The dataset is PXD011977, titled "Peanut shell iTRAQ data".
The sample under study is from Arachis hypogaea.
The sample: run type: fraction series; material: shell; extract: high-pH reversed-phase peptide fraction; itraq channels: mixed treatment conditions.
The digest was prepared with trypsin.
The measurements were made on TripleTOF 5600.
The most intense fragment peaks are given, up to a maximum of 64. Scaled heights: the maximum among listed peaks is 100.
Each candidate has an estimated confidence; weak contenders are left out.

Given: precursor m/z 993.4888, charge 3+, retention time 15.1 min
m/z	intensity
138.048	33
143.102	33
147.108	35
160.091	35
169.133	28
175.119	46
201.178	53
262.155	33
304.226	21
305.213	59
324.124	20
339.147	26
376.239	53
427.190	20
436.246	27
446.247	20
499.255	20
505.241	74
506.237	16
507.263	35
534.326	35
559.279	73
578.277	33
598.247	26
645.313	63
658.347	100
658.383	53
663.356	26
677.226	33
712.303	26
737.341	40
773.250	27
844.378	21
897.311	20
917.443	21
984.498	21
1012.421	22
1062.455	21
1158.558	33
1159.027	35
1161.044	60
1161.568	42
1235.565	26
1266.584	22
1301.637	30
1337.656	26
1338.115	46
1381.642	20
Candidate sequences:
1) [+304.2054]-AASEPVVESEVTADRTDSGDVPAESR	0.90
PTMs: an iTRAQ 8-plex tag on the N-terminus | Molecular formula: C115[13C]7H200N35[15N]O50 | Calculated mass: 2977.4419 Da | Mass error: +0.9 ppm | Explained intensity: 34% | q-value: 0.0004 | Measured neutral mass: 2977.445 Da
Fragment ions:
* 658.347 = y6
* 559.279 = y5
* 645.313 = y12++
* 1161.044 = b20++
* 305.213 = cleaved tag
* 175.119 = y1
* 534.326 = b3
* 262.155 = y2
* 1158.558 = y22++
* 663.356 = b4
* 1266.584 = y24++
* 917.443 = y9